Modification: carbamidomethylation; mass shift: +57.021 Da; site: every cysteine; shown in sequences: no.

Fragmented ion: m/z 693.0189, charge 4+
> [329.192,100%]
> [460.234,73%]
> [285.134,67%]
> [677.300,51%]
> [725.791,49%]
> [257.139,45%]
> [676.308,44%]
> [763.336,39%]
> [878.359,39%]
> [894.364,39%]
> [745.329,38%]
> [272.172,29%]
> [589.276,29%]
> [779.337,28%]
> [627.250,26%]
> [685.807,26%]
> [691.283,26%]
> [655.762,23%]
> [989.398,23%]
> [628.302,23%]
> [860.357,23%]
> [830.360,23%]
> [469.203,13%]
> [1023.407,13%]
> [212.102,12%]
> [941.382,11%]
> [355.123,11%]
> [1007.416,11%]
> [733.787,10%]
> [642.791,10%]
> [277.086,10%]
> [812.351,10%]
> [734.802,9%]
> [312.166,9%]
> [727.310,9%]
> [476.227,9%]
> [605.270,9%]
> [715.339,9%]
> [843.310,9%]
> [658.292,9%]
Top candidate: HFES[Phospho]TGRASAEGASM[Oxidation]M[Oxidation]EDSSEMGPR, 40%; or HFESTGRAS[Phospho]AEGASM[Oxidation]M[Oxidation]EDSSEMGPR, 40%; or HFEST[Phospho]GRASAEGASM[Oxidation]M[Oxidation]EDSSEMGPR, 15%
Same sequence; the site is what is uncertain.
Peak labels (top candidate):
* 257.14 = a2
* 272.17 = y2
* 277.09 = M[Oxidation]E internal
* 285.13 = b2
* 312.17 = y3-NH3
* 329.19 = y3
* 460.23 = y4
* 589.28 = y5
* 627.25 = b11 2+
* 655.76 = b12 2+
* 658.29 = y6-H2O
* 676.31 = y6
* 685.81 = b14-H3PO4 2+
* 691.28 = b13 2+
* 725.79 = b14-H2O 2+
* 734.80 = b14 2+
* 745.33 = y7-H2O
* 763.34 = y7
* 860.36 = y8-H2O
* 878.36 = y8
* 989.40 = y9-H2O
* 1007.42 = y9

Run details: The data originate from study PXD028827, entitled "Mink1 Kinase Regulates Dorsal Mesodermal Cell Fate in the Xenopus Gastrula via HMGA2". Taxon: Xenopus tropicalis. Experimental condition: material: whole embryo lysate, soluble fraction; genotype: wild type; treatment: uninjected control; time: stage 12. Mass spectrometer used: LTQ Orbitrap Elite.